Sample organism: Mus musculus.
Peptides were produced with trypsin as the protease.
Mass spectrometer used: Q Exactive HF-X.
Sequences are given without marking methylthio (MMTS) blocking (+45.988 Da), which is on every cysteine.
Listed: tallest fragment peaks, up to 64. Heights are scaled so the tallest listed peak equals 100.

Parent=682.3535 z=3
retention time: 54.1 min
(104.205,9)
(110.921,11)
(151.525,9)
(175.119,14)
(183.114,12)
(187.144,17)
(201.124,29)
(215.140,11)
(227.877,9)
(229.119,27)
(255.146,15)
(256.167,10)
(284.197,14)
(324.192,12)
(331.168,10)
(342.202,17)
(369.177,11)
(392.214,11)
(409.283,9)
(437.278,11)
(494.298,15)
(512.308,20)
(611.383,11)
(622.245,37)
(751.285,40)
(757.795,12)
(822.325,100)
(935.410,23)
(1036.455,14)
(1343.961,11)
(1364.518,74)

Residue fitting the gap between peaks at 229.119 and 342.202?
They sit 113.083 apart, and that matches leucine or isoleucine (L/I) (residue mass 113.084).

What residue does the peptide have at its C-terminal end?
Arginine, R.

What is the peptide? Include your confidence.
#1 EVLLGIVGDLTIAESNCPR (prob. 99%)

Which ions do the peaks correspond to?
y(1) (175.119) | y(5) (622.245) | y(6) (751.285) | y(7) (822.325) | y(8) (935.410) | y(9) (1036.455) | b(2) (229.119) | b(3) (342.202) | b(5) (512.308) | y(2)-17 (255.146) | b(3)-18 (324.192) | b(4)-18 (437.278) | b(5)-18 (494.298) | a(2) (201.124) | LT-28 internal (187.144) | LT internal (215.140) | LLG internal (284.197)

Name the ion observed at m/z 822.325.
The ion y(7) gives the peak at m/z 822.325; it corresponds to the last 7 residues (AESNCPR), charge 1+.

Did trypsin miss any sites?
No site was missed.

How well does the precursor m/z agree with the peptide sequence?
Calculated m/z: 682.3517; error: +2.6 ppm.

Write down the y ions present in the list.
y1, y5, y6, y7, y8 and y9.